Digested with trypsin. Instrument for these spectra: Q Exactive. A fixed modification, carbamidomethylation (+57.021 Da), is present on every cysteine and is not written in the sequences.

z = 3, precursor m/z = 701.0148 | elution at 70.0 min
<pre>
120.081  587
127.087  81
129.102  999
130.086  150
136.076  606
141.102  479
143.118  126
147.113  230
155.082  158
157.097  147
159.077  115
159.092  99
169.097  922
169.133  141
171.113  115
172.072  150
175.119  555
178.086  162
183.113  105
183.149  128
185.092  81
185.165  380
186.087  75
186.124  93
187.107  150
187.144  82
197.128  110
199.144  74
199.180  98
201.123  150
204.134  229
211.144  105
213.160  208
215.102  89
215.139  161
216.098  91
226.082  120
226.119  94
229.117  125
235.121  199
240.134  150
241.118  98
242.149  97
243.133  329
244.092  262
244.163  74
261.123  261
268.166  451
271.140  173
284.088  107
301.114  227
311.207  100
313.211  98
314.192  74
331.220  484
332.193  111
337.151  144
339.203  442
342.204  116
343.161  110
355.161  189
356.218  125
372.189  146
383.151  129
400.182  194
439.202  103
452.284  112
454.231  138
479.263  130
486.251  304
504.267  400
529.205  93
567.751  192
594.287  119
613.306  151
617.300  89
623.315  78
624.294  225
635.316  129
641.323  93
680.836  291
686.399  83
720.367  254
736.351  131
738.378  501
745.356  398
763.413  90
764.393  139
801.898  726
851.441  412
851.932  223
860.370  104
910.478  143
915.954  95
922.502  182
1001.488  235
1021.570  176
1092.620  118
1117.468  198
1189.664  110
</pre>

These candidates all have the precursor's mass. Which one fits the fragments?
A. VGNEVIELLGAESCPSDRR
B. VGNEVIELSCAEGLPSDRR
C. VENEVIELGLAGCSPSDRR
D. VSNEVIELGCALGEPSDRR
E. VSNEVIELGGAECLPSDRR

Pick A, VGNEVIELLGAESCPSDRR. b and y ion matches: 14 for A, 12 for B, 6 for C, 4 for D and 4 for E.

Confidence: secure
Peak assignments:
175.119	y1
331.220	y2
439.202	y7 2+
567.751	y10 2+
624.294	y11 2+
680.836	y12 2+
745.356	y13 2+
801.898	y14 2+
851.441	y15 2+
915.954	y16 2+
1001.488	y18 2+
157.097	b2
271.140	b3
400.182	b4
313.211	y2-H2O
314.192	y2-NH3
613.306	y5-NH3
860.370	y7-NH3
1117.468	y10-NH3
736.351	y13-H2O 2+
129.102	a2
372.189	a4
242.149	internal LGA
301.114	internal GNE
342.204	internal EVI
343.161	internal NEV
356.218	internal IEL